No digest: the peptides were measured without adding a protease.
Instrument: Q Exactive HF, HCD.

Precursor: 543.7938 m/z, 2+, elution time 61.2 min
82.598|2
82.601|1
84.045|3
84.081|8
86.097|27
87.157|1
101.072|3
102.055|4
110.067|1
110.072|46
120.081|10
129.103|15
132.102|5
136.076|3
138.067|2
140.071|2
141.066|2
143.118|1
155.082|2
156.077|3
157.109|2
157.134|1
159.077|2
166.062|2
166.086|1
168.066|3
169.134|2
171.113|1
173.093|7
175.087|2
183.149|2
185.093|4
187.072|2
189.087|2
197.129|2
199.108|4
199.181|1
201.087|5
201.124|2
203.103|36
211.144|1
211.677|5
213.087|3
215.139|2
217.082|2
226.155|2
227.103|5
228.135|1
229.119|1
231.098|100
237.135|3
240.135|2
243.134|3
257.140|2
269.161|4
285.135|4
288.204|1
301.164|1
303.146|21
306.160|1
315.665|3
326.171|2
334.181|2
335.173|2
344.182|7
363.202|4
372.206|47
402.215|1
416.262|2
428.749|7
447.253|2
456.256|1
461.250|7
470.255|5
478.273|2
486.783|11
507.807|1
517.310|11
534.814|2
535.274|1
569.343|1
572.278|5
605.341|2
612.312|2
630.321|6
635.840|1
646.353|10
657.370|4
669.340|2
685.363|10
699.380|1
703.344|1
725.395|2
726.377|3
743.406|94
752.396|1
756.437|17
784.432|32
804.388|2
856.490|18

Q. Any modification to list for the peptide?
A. No, there is none to report.

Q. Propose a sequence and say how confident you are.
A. TELPETQRL
Confidence: high, 99%

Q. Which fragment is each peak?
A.
m/z 84.045: E-H2O immonium
m/z 86.097: L/I immonium
m/z 101.072: Q immonium
m/z 102.055: E immonium
m/z 132.102: y1+
m/z 183.149: internal-LP-CO
m/z 199.108: internal-PE-CO
m/z 203.103: a2+
m/z 211.144: internal-LP
m/z 213.087: b2-H2O+
m/z 215.139: internal-EL-CO
m/z 227.103: internal-PE
m/z 231.098: b2+
m/z 243.134: internal-EL
m/z 288.204: y2+
m/z 326.171: b3-H2O+
m/z 344.182: b3+
m/z 363.202: y6-H2O++
m/z 372.206: y6++
m/z 416.262: y3+
m/z 428.749: y7++
m/z 517.310: y4+
m/z 612.312: internal-PETQR
m/z 646.353: y5+
m/z 725.395: y6-H2O+
m/z 726.377: y6-NH3+
m/z 743.406: y6+
m/z 856.490: y7+